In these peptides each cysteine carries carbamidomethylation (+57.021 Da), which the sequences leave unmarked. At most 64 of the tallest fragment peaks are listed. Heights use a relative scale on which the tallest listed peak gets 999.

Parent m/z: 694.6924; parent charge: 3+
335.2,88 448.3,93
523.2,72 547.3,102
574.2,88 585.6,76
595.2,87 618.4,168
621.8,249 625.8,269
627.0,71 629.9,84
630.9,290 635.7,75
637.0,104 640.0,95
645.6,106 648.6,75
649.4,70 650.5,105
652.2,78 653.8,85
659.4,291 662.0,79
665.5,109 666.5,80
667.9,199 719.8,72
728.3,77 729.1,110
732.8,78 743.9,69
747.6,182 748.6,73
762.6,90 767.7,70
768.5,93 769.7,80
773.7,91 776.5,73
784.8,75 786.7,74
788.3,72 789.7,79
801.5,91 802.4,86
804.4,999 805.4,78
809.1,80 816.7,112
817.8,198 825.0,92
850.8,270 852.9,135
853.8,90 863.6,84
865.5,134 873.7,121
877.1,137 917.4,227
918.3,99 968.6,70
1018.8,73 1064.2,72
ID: TSKVGEGFEETLGEAVISTK (50%); or TSKVGEGFEETLGEAVLSTK (50%)
These differ only by I and L, which have the same mass.
Neutral mass: 2081.055 Da
Peak annotations (top candidate):
- 335.2: y(3) +STK
- 448.3: y(4) +I
- 547.3: y(5) +V
- 618.4: y(6) +A
- 804.4: y(8) +GE
- 659.4: b(7)
- 640.0: b(12)(2+)
- 768.5: b(15)(2+) +GEA
- 968.6: b(19)(2+)
- 788.3: b(8)-18
- 630.9: b(12)-18(2+)
- 865.5: b(17)-18(2+)
- 917.4: b(9)-18 or y(9)

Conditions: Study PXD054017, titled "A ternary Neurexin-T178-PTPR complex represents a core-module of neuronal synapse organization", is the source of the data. Species listed for the study: Mus musculus and Rattus norvegicus. Experimental condition: material: brain membrane fraction; treatment: affinity purification with anti-GBRA1; method: Orbitrap Elite, CID top10. Proteins were digested with trypsin. Fragment masses are of low resolution, good to about 0.5 m/z.